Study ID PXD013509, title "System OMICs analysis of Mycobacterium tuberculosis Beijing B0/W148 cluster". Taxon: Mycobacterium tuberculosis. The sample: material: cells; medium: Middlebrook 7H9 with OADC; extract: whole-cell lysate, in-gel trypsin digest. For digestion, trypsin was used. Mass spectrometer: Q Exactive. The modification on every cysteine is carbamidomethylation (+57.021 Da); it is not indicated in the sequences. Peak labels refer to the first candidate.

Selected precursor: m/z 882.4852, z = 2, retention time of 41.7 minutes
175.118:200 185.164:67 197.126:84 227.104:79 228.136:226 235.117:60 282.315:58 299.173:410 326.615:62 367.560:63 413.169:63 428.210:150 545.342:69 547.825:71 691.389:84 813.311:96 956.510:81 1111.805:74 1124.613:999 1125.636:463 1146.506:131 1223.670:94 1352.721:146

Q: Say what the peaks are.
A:
175.118	y1 +R
545.342	y4 +LEK
956.510	y9
1124.613	y11 +PA
1223.670	y12 +V
1352.721	y13 +E
228.136	b2 +IN
299.173	b3 +A
227.104	int PE

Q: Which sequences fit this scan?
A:
  INAIEVPAGAGPELEKR	near certain

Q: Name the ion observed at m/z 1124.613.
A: m/z 1124.613 is identified as y11, representing the last 11 residues (PAGAGPELEKR), charge 1+.

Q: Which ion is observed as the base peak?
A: Assignment for m/z 1124.613: y11, i.e. the last 11 residues (PAGAGPELEKR), charge 1+.